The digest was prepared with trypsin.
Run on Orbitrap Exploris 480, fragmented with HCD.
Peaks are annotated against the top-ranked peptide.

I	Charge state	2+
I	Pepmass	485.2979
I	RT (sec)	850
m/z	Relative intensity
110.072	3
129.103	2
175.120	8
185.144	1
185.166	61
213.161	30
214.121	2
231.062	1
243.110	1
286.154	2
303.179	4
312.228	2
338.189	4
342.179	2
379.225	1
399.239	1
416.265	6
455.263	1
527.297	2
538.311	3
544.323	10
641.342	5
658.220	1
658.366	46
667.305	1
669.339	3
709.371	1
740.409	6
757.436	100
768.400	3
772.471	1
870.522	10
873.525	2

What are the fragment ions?
757.436 y(6), 185.166 a(2), 658.366 y(5), 213.161 b(2), 870.522 y(7), 544.323 y(4), 175.120 y(1), 416.265 y(3), 740.409 y(6)-NH3, 641.342 y(5)-NH3, 303.179 y(2), 214.121 internal-VN, 342.179 internal-VNQ, 527.297 y(4)-NH3, 286.154 y(2)-NH3, 312.228 b(3), 399.239 y(3)-NH3, 455.263 internal-IVNQ, 243.110 internal-NQ, 379.225 y(6)++

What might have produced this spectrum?
VIVNQLQR, near certain, 99%

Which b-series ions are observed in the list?
b2 and b3.

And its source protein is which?
DNA-directed RNA polymerase subunit beta (rpoB, A0A4P6HLU9, Solidesulfovibrio carbinolicus), residues 143 to 150.